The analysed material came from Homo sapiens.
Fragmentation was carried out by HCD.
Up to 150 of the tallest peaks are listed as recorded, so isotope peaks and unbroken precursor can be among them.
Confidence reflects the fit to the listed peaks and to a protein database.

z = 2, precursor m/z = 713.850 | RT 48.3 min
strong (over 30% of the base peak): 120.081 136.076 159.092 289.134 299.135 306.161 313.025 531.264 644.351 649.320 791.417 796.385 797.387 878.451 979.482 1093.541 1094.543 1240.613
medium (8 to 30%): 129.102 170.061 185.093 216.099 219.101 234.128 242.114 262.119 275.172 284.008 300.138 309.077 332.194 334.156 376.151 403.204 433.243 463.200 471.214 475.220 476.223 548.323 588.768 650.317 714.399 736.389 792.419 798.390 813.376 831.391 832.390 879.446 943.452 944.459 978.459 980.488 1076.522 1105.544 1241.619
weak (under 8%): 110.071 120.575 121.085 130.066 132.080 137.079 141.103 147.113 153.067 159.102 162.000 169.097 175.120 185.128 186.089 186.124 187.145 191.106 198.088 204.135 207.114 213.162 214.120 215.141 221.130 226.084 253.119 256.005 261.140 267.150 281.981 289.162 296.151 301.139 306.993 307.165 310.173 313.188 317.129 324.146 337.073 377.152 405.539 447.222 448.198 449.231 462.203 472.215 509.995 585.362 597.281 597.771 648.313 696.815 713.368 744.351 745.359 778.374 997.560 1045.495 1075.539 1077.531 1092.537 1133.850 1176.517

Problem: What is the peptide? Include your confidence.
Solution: WFNTSFIQNNR (confident)

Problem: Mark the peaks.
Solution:
F immonium: 120.08
F immonium M+1: 121.09
W immonium: 159.09
y1: 175.12
y2: 289.16
a2: 306.16
a2 M+1: 307.17
b2: 334.16
y3: 403.20
b3: 448.20
y4: 531.26
y5: 644.35
y6: 791.42
y6 M+1: 792.42
y7: 878.45
y9-18: 1075.54
y9-17: 1076.52
y9-17 M+1: 1077.53
y9: 1093.54
y9 M+1: 1094.54
y10: 1240.61
y10 M+1: 1241.62

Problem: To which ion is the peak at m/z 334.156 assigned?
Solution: The peak at m/z 334.156 belongs to b2, i.e. the first 2 residues (WF), charge 1+.

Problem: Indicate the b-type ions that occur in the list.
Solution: b2 and b3.

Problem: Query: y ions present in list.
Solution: y1, y2, y3, y4, y5, y6, y7, y9 and y10.